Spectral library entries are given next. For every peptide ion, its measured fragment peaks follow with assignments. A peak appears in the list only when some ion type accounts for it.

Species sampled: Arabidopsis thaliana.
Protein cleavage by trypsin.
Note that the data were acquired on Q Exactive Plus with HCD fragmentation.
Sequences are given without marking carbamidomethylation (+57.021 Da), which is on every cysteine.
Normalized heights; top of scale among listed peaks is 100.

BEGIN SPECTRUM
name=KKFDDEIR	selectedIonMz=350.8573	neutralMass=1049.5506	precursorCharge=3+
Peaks
102.055  18 Imm-E
120.081  57 Imm-F
129.102  41 b2++
158.093  19 y1-NH3
175.119  100 y1
271.177  8 y2-NH3
288.203  76 y2
387.238  8 b3-NH3
399.235  25 y3-H2O
417.246  23 y3
532.273  17 y4
794.369  8 y6
END SPECTRUM
Est. probability: 0.99

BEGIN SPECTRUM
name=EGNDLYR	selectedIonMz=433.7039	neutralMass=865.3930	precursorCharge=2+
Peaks
102.055  24 a1
136.076  70 Imm-Y
158.092  16 y1-NH3
169.061  36 b2-H2O
172.072  8 int GN
175.119  96 y1
230.077  7 int ND
283.104  42 b3-H2O
321.155  18 y2-NH3
338.182  100 y2
398.130  18 b4-H2O
451.266  42 y3
566.293  23 y4
663.308  8 y5-NH3
680.337  9 y5
737.357  10 y6
END SPECTRUM
Est. probability: 0.99